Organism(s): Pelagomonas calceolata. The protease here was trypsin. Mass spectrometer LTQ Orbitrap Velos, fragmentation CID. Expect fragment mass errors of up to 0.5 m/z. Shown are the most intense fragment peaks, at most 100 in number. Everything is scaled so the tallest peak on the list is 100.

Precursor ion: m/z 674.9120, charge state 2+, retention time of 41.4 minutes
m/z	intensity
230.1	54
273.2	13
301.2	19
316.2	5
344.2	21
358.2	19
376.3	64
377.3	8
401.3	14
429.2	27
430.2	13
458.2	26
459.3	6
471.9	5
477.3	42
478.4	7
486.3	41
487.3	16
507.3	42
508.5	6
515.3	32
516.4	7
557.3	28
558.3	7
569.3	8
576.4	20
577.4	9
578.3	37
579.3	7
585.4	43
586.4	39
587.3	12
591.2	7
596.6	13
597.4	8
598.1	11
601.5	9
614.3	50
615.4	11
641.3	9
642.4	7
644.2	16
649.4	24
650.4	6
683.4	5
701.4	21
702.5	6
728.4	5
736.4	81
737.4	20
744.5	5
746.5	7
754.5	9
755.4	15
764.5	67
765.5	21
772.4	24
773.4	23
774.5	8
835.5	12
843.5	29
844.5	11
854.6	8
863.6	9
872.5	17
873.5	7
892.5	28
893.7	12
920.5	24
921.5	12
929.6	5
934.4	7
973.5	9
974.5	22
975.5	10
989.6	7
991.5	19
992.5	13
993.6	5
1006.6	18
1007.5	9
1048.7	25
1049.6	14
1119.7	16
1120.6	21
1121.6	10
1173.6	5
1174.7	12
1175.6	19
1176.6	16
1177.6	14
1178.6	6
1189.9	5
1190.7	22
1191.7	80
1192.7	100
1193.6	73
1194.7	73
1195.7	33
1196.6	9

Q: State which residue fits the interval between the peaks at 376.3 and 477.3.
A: The gap comes to 101.0. The residue that fits is threonine (T), residue mass 101.0.

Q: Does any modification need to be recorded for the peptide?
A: Yes, it bears a TMT 6/10/11-plex tag on the N-terminus and a TMT 6/10/11-plex tag on K10.

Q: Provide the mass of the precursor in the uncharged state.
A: The value is 1347.809 Da, the product of (m/z − 1.00728) and 2.

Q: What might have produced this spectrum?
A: (+229.16)-AGAGVSTVTK(+229.16) 0.99

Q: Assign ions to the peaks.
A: 273.2 -> a1 | 301.2 -> b1 | 358.2 -> b2 | 376.3 -> y1 | 377.3 -> y1 iso1 | 401.3 -> a3 | 429.2 -> b3 | 458.2 -> a4 | 477.3 -> y2 | 478.4 -> y2 iso1 | 486.3 -> b4 | 487.3 -> b4 iso1 | 576.4 -> y3 | 577.4 -> y3 iso1 | 585.4 -> b5 | 746.5 -> y5-H2O | 755.4 -> b7-H2O | 764.5 -> y5 | 765.5 -> y5 iso1 | 863.6 -> y6 | 872.5 -> b8 | 873.5 -> b8 iso1 | 920.5 -> y7 | 921.5 -> y7 iso1 | 973.5 -> b9 | 974.5 -> y8-NH3 | 975.5 -> y8-NH3 iso1 | 991.5 -> y8 | 992.5 -> y8 iso1 | 1048.7 -> y9 | 1049.6 -> y9 iso1

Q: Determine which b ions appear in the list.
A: b1, b2, b3, b4, b5, b8 and b9.

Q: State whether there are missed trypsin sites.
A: No.